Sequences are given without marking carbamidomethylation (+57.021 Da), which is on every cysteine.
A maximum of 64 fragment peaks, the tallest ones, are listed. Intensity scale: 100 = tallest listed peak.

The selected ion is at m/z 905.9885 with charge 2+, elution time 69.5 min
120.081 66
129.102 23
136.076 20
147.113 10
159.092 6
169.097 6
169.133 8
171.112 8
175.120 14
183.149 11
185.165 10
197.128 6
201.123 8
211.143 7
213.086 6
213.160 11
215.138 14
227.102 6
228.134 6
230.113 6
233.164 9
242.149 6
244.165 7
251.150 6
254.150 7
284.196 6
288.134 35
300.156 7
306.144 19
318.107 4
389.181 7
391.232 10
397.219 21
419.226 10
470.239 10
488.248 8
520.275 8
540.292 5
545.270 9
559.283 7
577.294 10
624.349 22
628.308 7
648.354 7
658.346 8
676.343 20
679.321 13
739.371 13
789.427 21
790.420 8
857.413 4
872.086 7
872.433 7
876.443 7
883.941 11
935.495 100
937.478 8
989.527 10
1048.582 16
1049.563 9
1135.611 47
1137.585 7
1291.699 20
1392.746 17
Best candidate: ASFITGVSLPVDGGLHLQ (0.99)
Modified residues: none | Calculated mass: 1809.9625 Da | Intensity explained: 60% | Backbone bonds with an ion: 10 of 17 | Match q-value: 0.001 | Protein's organism: Stylophora pistillata | Order not shown by the fragments: A1-F3, P10-V11, G13-L15, H16-Q18
Peak labels: y3 397.219 | y6 624.349 | y7 739.371 | y9 935.495 | y10 1048.582 | y11 1135.611 | y13 1291.699 | y14 1392.746 | b3 306.144 | b4 419.226 | b5 520.275 | b6 577.294 | y2-H2O 242.149 | b3-H2O 288.134 | b6-H2O 559.283 | b7-H2O 658.346 | a4 391.232 | int PV-CO 169.133 | int GL 171.112 | int LP-CO 183.149 | int PV 197.128 | int SL 201.123 | int LP 211.143 | int IT 215.138 | int GGL 228.134 | int LH 251.150 | imm(F) 120.081

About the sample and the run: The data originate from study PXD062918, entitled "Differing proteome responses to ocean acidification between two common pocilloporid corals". Organism: Stylophora pistillata. The study asks how two pocilloporid corals, Stylophora pistillata and Pocillopora damicornis, adjust their proteomes to ocean acidification. Colonies were kept for about two months in seawater at control (~480 ppm), moderate (~940 ppm) or high (~2800 ppm) pCO2, and whole-body tissue was analysed by label-free quantitative proteomics with three or more replicates per species and treatment. Experimental condition: material: whole body tissue; treatment: seawater pCO2 ~940 ppm; time: 62 days; medium: seawater at 28 C; method: Q Exactive HF, label-free. Digested with trypsin. Dissociation method: HCD.